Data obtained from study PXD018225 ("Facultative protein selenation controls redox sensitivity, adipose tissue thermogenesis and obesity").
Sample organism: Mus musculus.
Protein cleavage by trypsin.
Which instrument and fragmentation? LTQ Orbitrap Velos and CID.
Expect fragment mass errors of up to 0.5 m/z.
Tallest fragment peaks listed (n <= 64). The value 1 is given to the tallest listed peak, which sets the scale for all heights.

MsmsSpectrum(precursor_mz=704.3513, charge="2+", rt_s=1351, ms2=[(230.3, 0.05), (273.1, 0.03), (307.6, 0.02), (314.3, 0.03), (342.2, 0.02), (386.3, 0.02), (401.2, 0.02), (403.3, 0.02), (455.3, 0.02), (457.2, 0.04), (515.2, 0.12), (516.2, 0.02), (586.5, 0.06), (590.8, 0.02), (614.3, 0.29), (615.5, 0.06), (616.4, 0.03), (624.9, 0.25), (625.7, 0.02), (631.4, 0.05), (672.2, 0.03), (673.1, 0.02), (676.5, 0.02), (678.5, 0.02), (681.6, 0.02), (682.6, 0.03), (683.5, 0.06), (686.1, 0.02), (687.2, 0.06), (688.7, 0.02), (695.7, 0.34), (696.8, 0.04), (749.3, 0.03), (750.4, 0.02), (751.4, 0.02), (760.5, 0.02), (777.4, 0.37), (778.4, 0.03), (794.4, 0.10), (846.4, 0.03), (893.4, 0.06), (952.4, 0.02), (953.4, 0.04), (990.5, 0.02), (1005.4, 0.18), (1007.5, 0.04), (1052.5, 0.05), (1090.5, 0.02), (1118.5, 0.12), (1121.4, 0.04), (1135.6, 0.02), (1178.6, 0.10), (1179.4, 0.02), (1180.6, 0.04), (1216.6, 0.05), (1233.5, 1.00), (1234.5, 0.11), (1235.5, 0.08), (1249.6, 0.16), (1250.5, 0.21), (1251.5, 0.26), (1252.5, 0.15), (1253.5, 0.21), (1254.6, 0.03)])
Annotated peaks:
y2-NH3 273.1
y3-NH3 386.3
b2 401.2
y3 403.3
b3 515.2
b3 M+1 516.2
b4 614.3
b4 M+1 615.5
y4 631.4
prec-H2O^2+ 695.7
b5-NH3 760.5
b5 777.4
b5 M+1 778.4
y5 794.4
y6 893.4
y7-NH3 990.5
b6 1005.4
y7 1007.5
b7 1118.5
b8-NH3 1216.6
b8 1233.5
b8 M+1 1234.5
Ranked matches:
  [TMT6plex]-GNNVYC[Nethylmaleimide]LDR (confidence 99%)
Chemical formula: C57[13C]4H95N16[15N]O19S
Calculated mass: 1406.6815 Da
Precursor error: +4.6 ppm
Share of listed intensity explained: 56%
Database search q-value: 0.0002
Protein match: Coatomer subunit alpha (Copa, Q8CIE6)
Protein positions: 575-583
Species: Mus musculus
Observed mass: 1406.688 Da
Order taken from the database: G1-N2